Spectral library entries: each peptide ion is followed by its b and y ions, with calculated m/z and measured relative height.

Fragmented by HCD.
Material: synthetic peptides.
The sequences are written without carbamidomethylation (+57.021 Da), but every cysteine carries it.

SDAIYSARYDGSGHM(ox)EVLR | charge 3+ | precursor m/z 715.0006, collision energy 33
175.12 [31](y_1) 203.07 [50](b_2)
274.10 [100](b_3) 387.19 [7](b_4)
501.25 [8](y_9(2+)) 663.35 [6](y_5)
753.86 [7](y_13(2+)) 797.38 [37](y_14(2+))
878.91 [93](y_15(2+)) 935.45 [18](y_16(2+))
970.97 [8](y_17(2+)) 1001.48 [17](y_9)
1142.51 [9](b_10)

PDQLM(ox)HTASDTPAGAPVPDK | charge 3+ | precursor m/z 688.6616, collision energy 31
147.11 [11](y_1) 213.09 [20](b_2)
262.14 [10](y_2) 278.16 [3](y_5(2+))
341.15 [14](b_3) 359.19 [100](y_3)
369.67 [5](b_6(2+)) 420.19 [16](b_7(2+))
426.23 [71](y_9(2+)) 455.71 [11](b_8(2+))
476.76 [9](y_10(2+)) 499.22 [9](b_9(2+))
555.31 [37](y_5) 556.74 [51](b_10(2+))
601.27 [10](b_5) 607.26 [25](b_11(2+))
626.35 [5](y_6) 683.37 [47](y_7)
719.82 [9](b_14(2+)) 732.36 [7](y_15(2+))
738.32 [10](b_6) 754.41 [33](y_8)
755.34 [11](b_15(2+)) 839.37 [6](b_7)
851.46 [80](y_9) 910.41 [9](b_8)
952.51 [11](y_10) 1067.54 [7](y_11)
1112.47 [16](b_10) 1154.57 [8](y_12)
1213.52 [17](b_11) 1225.61 [6](y_13)

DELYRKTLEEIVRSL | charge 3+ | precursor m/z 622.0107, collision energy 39
132.10 [12](y_1) 219.13 [7](y_2)
245.08 [100](b_2) 358.16 [13](b_3)
375.24 [22](y_3) 453.74 [17](b_7(2+))
474.30 [75](y_4) 510.28 [5](b_8(2+))
574.80 [4](b_9(2+)) 587.39 [66](y_5)
594.35 [4](y_10(2+)) 639.32 [5](b_10(2+))
672.40 [37](y_11(2+)) 677.33 [9](b_5)
695.86 [2](b_11(2+)) 716.43 [84](y_6)
753.94 [91](y_12(2+)) 805.42 [19](b_6)
810.48 [71](y_13(2+)) 823.45 [2](b_13(2+))
845.47 [72](y_7) 875.00 [4](y_14(2+))
906.47 [8](b_7) 958.56 [22](y_8)
1019.55 [2](b_8) 1059.60 [11](y_9)
1148.59 [3](b_9) 1187.70 [5](y_10)

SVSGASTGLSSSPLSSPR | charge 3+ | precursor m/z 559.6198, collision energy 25
187.11 [57](b_2) 272.17 [8](y_2)
274.14 [7](b_3) 328.69 [97](y_6(2+))
359.20 [9](y_3) 372.21 [10](y_7(2+))
402.20 [4](b_5) 446.24 [46](y_4)
559.32 [45](y_5) 656.37 [100](y_6)
743.40 [8](y_7) 745.88 [13](y_16(2+))
760.38 [4](b_9) 830.44 [15](y_8)
917.47 [25](y_9) 1021.48 [5](b_12)
1030.55 [4](y_10) 1087.57 [6](y_11)

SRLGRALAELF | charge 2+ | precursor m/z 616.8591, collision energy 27
166.09 [23](y_1) 244.14 [13](b_2)
279.17 [21](y_2) 285.68 [3](b_5(2+))
321.20 [4](b_6(2+)) 357.22 [2](b_3)
377.74 [6](b_7(2+)) 408.21 [2](y_3)
413.26 [6](b_8(2+)) 414.25 [1](b_4)
477.78 [100](b_9(2+)) 479.25 [1](y_4)
534.32 [58](b_10(2+)) 573.34 [3](y_10(2+))
876.49 [3](y_8) 989.58 [16](y_9)

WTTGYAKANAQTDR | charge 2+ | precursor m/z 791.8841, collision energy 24
175.12 [27](y_1) 288.13 [12](b_2)
290.15 [2](y_2) 391.19 [5](y_3)
446.20 [5](b_4) 452.24 [2](y_8(2+))
487.75 [4](y_9(2+)) 519.25 [6](y_4)
569.29 [6](y_10(2+)) 590.29 [6](y_5)
597.80 [22](y_11(2+)) 609.27 [10](b_5)
648.32 [100](y_12(2+)) 680.30 [9](b_6)
698.84 [45](y_13(2+)) 704.33 [24](y_6)
775.37 [62](y_7) 808.40 [12](b_7)
879.44 [8](b_8) 903.46 [37](y_8)
974.50 [42](y_9) 993.48 [4](b_9)
1064.52 [3](b_10) 1137.56 [11](y_10)
1194.59 [11](y_11) 1295.63 [17](y_12)
1408.65 [12](b_13)

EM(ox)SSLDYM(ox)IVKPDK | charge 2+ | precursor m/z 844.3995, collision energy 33
147.11 [15](y_1) 262.14 [11](y_2)
277.09 [18](b_2) 359.19 [100](y_3)
364.12 [4](b_3) 451.15 [4](b_4)
487.29 [48](y_4) 586.36 [19](y_5)
699.44 [10](y_6) 706.36 [7](y_12(2+))
846.48 [8](y_7) 1009.54 [12](y_8)
1102.44 [4](b_9) 1124.57 [19](y_9)
1237.65 [12](y_10) 1324.68 [6](y_11)
1411.71 [14](y_12)

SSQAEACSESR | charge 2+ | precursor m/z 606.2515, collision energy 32
175.12 [8](y_1) 262.15 [13](y_2)
303.13 [11](b_3) 374.17 [16](b_4)
478.23 [11](y_4) 638.26 [35](y_5)
709.29 [69](y_6) 838.34 [60](y_7)
909.37 [100](y_8)

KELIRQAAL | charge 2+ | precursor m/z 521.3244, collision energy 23
132.10 [4](y_1) 203.14 [7](y_2)
258.14 [7](b_2) 371.23 [9](b_3)
384.74 [3](b_6(2+)) 402.23 [2](y_4)
420.26 [26](b_7(2+)) 455.78 [100](b_8(2+))
457.28 [2](y_8(2+)) 484.31 [6](b_4)
558.34 [16](y_5) 640.41 [4](b_5)
671.42 [17](y_6) 768.47 [2](b_6)
784.50 [66](y_7) 839.51 [8](b_7)
910.55 [7](b_8) 913.55 [84](y_8)

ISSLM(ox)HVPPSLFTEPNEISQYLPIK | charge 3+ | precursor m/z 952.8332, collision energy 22
147.11 [4](y_1) 201.12 [2](b_2)
260.20 [1](y_2) 357.25 [56](y_3)
470.33 [14](y_4) 489.76 [1](b_9(2+))
533.27 [3](b_10(2+)) 589.82 [9](b_11(2+))
633.40 [5](y_5) 651.36 [100](y_11(2+))
663.35 [16](b_12(2+)) 685.33 [2](b_6)
713.87 [20](b_13(2+)) 715.88 [9](y_12(2+))
761.46 [3](y_6) 766.40 [8](y_13(2+))
778.39 [45](b_14(2+)) 784.40 [31](b_7)
826.92 [2](b_15(2+)) 839.94 [7](y_14(2+))
848.49 [20](y_7) 881.45 [3](b_8)
883.94 [2](b_16(2+)) 896.48 [1](y_15(2+))
948.46 [11](b_17(2+)) 961.57 [9](y_8)
988.52 [1](y_17(2+)) 1005.01 [8](b_18(2+))
1037.05 [20](y_18(2+)) 1048.52 [2](b_19(2+))
1065.54 [4](b_10) 1090.61 [4](y_9)
1112.55 [3](b_20(2+)) 1178.62 [10](b_11)
1194.08 [7](b_21(2+)) 1204.66 [4](y_10)
1228.63 [1](y_21(2+)) 1250.62 [15](b_22(2+))
1301.71 [74](y_11) 1325.69 [6](b_12)
1328.69 [1](y_23(2+)) 1355.69 [2](b_24(2+))
1426.74 [4](b_13) 1430.75 [7](y_12)
1531.80 [6](y_13) 1555.78 [16](b_14)
1678.87 [1](y_14)

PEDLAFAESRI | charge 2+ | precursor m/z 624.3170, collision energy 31
132.10 [2](y_1) 227.10 [51](b_2)
288.20 [2](y_2) 342.13 [100](b_3)
375.24 [23](y_3) 455.21 [31](b_4)
504.28 [15](y_4) 526.25 [27](b_5)
558.77 [6](b_10(2+)) 575.31 [47](y_5)
673.32 [7](b_6) 722.38 [91](y_6)
744.36 [2](b_7) 793.42 [96](y_7)
906.50 [33](y_8) 1021.53 [73](y_9)
1150.57 [33](y_10)